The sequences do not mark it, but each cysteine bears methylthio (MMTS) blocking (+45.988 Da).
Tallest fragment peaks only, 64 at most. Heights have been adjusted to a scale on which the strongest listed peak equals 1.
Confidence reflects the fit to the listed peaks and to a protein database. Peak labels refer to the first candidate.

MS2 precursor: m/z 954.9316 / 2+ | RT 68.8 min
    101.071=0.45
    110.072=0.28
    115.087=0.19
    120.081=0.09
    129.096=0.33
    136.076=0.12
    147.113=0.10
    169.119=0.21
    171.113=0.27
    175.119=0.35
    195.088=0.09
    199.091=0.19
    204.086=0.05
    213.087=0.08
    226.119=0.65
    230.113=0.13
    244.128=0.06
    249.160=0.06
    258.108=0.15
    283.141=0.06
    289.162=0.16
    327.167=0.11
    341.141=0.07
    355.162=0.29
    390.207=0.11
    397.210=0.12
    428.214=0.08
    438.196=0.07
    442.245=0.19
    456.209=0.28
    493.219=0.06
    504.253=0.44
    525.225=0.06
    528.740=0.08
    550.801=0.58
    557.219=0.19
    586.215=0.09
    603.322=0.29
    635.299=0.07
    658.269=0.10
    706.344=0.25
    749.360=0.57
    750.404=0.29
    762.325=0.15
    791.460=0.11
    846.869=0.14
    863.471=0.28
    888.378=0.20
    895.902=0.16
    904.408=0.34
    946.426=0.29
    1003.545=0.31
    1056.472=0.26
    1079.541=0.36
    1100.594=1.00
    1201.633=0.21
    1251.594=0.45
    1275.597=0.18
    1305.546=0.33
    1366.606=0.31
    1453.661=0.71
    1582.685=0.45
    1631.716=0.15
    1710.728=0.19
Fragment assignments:
175.119	y1 +R
289.162	y2 +N
390.207	y3 +T
504.253	y4 +N
603.322	y5 +V
863.471	y7 +LF
1079.541	y9 +SE
1251.594	y11 +GD
1366.606	y12 +D
1453.661	y13 +S
1582.685	y14 +E
904.408	y16++ +PQ
327.167	b3 +TPQ
456.209	b4 +E
658.269	b6 +SD
846.869	y15-H2O++
895.902	y16-NH3++
438.196	b4-H2O
525.225	b5-H2O
171.113	a2
428.214	a4
946.426	prec-NH3++
226.119	int. PQ
230.113	int. QE-CO
258.108	int. QE
355.162	int. PQE
557.219	int. PQESD
101.071	immonium Q
120.081	immonium F
Candidate: TPQESDGDSELFVNTNR
Certainty: high
Modified residues: none; Calculated monoisotopic mass: 1907.8497 Da; Intensity explained: 51%; Backbone bonds with an ion: 12 of 16; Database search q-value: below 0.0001; Species: Gallus gallus; Precursor neutral mass: 1907.849 Da

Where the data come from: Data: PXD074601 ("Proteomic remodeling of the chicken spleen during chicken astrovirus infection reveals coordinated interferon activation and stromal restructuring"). The sample under study is from Gallus gallus. Recorded for this sample: strain: specific-pathogen-free White Leghorn; material: spleen; time: 4 days post-infection. Enzymatic digestion was performed using trypsin. Measured on Q Exactive.